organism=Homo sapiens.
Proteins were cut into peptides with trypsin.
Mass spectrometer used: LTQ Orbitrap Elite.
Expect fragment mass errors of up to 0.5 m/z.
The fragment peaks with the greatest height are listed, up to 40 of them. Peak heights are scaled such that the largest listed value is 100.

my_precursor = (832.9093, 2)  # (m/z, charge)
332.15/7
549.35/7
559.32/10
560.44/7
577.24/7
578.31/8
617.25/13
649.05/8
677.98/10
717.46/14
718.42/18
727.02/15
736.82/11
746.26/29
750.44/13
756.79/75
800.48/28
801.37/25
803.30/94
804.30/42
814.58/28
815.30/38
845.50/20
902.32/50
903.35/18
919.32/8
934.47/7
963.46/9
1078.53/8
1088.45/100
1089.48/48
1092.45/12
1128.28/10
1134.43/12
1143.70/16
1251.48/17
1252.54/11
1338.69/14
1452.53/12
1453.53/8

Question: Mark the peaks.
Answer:
ion	m/z
y5	617.25
y7	803.30
y8	902.32
y9	1088.45
y10	1251.48
y11	1338.69
y12	1452.53
y12++	727.02
b5	577.24
b8	919.32
b5-H2O	559.32
a5	549.35
y6 or b6-NH3	746.26
y7 isotope	804.30
y8 isotope	903.35
y9 isotope	1089.48
y10 isotope	1252.54
y12 isotope	1453.53

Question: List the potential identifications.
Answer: VLNSYWVGEDSTYK(+4) (0.99)

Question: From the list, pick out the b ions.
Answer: b5 and b8.

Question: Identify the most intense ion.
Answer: The peak at m/z 1088.45 belongs to y9, i.e. the last 9 residues (WVGEDSTYK), charge 1+.

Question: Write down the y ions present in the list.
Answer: y5, y7, y8, y9, y10, y11 and y12.

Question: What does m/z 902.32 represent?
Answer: Peak at m/z 902.32, assigned y8: the last 8 residues (VGEDSTYK), charge 1+.